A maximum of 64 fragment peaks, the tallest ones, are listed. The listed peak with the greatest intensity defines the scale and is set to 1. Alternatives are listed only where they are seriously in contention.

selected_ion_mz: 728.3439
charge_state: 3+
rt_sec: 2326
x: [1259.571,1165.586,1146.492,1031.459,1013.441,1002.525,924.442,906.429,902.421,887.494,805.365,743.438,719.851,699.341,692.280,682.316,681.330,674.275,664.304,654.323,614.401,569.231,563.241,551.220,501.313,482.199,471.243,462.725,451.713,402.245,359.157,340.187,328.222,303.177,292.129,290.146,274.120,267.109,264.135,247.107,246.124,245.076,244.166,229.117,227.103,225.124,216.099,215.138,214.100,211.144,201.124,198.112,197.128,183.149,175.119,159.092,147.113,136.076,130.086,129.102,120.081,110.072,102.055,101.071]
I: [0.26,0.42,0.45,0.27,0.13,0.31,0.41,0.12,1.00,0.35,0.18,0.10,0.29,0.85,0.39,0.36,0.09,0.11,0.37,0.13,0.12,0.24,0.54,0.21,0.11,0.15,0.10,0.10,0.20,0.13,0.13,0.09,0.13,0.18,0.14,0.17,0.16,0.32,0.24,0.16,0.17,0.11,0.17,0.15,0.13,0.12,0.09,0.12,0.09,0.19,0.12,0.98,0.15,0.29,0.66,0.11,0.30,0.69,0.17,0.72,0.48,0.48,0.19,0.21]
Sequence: HESGASIK[+114.0317]IDEPLEGSEDR (confidence 90%)
Mods: glutarylation on K8
Elemental formula: C90H143N25O38
Precursor mass error: +3.3 ppm
Explained intensity: 50%
Cleavages seen: 13 of 18
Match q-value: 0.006
Protein's organism: Homo sapiens
Measured neutral mass: 2182.010 Da
Order not shown by the fragments: H1-E2, S3-A5, G15-E17
Peak identities: 902.421: y8, 175.119: y1, 563.241: y5, 110.072: immonium H, 1146.492: y10, 924.442: b8, 692.280: y6, 664.304: b7-H2O, 682.316: b7, 267.109: b2, 183.149: internal-PL-CO, 1031.459: y9, 1259.571: y11, 569.231: b6, 551.220: b6-H2O, 451.713: y8++, 102.055: immonium E, 211.144: internal-PL, 805.365: y7, 290.146: y2, 482.199: b5, 229.117: internal-ID, 227.103: internal-EP, 654.323: a7, 201.124: internal-SI, 906.429: b8-H2O, 245.076: internal-DE, 674.275: y6-H2O, 471.243: internal-K[+114.0317]ID, 462.725: b8++, 340.187: internal-EPL, 216.099: internal-SGA

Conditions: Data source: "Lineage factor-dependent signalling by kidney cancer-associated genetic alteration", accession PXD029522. Species: Homo sapiens. Recorded for this sample: material: cells; health: clear cell renal cell carcinoma; treatment: anti-HIF2A pull-down. The proteins were cleaved with trypsin. MS2 spectra: HCD, acquired on Q Exactive.